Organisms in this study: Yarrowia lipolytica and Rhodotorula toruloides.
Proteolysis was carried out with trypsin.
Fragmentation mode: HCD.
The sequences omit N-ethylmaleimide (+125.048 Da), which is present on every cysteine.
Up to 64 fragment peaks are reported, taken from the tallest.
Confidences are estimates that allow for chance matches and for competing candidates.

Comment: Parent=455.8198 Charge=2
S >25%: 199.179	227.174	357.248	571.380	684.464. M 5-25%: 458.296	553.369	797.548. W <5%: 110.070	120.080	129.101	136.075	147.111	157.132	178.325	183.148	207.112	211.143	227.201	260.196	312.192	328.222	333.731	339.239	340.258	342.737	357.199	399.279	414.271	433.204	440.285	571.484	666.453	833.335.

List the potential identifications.
LLILTPLK
Estimated confidence: 99%

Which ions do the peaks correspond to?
{"y1-H2O": 129.10, "y1": 147.11, "PL-CO internal": 183.15, "a2": 199.18, "PL internal": 211.14, "b2": 227.17, "y2": 260.20, "LTP internal": 312.19, "ILT internal": 328.22, "y6-H2O++": 333.73, "y3-H2O": 339.24, "b3": 340.26, "y6++": 342.74, "y3": 357.25, "y7++": 399.28, "y4-H2O": 440.29, "y4": 458.30, "y5-H2O": 553.37, "y5": 571.38, "y6-H2O": 666.45, "y6": 684.46, "y7": 797.55}

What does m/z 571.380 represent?
m/z 571.380 = y5; the last 5 residues (LTPLK), charge 1+.

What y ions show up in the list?
y1, y2, y3, y4, y5, y6 and y7.

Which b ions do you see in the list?
b2 and b3.